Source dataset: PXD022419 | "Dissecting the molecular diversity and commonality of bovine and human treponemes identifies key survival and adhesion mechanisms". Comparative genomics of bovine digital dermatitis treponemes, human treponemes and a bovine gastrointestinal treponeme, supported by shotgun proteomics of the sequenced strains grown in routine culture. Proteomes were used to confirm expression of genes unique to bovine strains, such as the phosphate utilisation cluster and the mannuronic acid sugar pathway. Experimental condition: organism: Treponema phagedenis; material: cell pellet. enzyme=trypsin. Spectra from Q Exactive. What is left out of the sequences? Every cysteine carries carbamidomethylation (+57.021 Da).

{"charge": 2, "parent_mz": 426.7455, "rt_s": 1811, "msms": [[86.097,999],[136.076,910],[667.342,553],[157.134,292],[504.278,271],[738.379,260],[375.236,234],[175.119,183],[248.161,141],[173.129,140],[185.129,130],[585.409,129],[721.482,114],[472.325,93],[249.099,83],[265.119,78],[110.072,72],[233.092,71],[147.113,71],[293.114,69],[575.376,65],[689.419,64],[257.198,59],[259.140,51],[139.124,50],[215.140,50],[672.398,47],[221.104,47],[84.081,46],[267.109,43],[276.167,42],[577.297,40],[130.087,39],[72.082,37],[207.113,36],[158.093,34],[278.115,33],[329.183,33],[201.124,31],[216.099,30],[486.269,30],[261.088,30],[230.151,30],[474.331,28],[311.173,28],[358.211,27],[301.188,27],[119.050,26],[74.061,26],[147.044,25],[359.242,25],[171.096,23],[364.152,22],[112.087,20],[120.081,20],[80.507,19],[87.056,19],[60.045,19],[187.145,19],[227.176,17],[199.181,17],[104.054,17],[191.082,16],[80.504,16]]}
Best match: YNTLITK
Reliability: 0.98
Modified residues: none | Chemical formula: C39H65N9O12 | Calculated monoisotopic mass: 851.4753 Da | Mass error: +1.4 ppm | Intensity explained: 41% | Cleavages seen: 5 of 6 | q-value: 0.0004 | From protein: Uncharacterized protein (FUT82_04485, A0A0B7GW31) | Residues: 453-459 | Precursor neutral mass: 851.476 Da | Residues whose order the peaks leave open: none
Peak annotations:
  74.061 Imm-T
  84.081 Imm-K-NH3
  86.097 Imm-L/I
  87.056 Imm-N
  130.087 y1-NH3
  136.076 Imm-Y
  147.113 y1
  230.151 y2-H2O
  248.161 y2
  261.088 b2-NH3
  278.115 b2
  311.173 internal NTL-H2O
  329.183 internal NTL
  474.331 y4
  575.376 y5
  672.398 y6-NH3
  689.419 y6
Likely co-fragmented peptide: LAYEVTR (2+), giving y1 175.119, b2 185.129, y2 276.167, y3 375.236, y4 504.278, y5 667.342, y6 738.379